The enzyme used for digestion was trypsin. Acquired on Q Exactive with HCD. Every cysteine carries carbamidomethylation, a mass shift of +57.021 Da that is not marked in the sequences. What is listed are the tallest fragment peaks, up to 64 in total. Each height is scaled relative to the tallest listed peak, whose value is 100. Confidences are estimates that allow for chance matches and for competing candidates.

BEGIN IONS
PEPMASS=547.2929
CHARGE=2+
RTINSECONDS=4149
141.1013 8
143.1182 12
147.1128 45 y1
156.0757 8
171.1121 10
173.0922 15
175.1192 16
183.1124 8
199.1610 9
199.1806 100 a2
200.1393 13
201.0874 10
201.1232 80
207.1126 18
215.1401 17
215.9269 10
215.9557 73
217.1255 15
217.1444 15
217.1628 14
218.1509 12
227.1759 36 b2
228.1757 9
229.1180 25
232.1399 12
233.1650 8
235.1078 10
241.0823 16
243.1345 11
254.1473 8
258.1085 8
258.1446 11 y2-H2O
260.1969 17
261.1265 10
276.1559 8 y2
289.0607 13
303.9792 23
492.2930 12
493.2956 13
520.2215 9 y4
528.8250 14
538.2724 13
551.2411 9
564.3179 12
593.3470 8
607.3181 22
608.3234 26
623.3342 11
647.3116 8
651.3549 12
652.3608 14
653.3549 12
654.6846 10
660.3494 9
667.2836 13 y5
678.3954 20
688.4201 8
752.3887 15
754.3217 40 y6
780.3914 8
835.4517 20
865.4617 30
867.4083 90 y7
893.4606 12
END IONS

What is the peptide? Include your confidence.
1) LILSFDEEK: 0.99

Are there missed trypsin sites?
There are none.

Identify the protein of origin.
Nucleolar protein 12 (NOL12, Q2KIV0), residues 17 to 25.

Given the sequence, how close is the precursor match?
By calculation the m/z is 547.2924, which means an error of +0.9 ppm.